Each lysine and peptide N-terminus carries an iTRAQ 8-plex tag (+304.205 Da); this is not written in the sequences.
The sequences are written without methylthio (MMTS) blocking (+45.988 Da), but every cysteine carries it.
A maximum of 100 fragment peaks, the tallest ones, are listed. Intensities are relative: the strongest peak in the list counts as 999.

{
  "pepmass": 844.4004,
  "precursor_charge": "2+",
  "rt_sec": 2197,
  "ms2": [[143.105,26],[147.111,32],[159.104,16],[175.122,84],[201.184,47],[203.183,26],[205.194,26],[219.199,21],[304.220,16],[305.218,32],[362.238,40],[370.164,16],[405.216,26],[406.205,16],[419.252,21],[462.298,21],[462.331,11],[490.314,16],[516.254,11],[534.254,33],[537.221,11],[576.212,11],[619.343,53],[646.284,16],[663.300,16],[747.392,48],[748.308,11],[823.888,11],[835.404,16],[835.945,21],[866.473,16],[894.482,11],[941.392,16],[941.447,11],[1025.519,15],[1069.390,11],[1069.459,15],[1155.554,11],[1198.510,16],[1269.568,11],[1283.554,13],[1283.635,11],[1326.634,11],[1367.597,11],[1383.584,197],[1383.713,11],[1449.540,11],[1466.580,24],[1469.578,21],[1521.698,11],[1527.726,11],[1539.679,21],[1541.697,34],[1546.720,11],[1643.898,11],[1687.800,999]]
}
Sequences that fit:
- GGAEQFMEETER, 99%
Modified residues: only the fixed ones
Molecular formula: C63[13C]7H110N19[15N]O26S
Theoretical neutral mass: 1686.7826 Da
Matched intensity: 65%
From protein: T-complex protein 1 subunit eta (CCT7, Q99832)
Location: 376-387
Peaks accounted for: 175.122 y1 | 362.238 b1 | 405.216 y3 | 419.252 b2 | 462.298 a3 | 516.254 y4-H2O | 534.254 y4 | 619.343 b4 | 646.284 y5-NH3 | 663.300 y5 | 747.392 b5 | 835.404 precursor-H2O^2+ | 866.473 a6 | 894.482 b6 | 941.392 y7 | 1025.519 b7 | 1069.459 y8 | 1198.510 y9 | 1269.568 y10 | 1367.597 b10-NH3 | 1687.800 precursor

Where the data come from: The material is from Homo sapiens. Sample details: strain: Calu-3; material: cells. The proteins were cleaved with trypsin. Data were collected on TripleTOF 5600.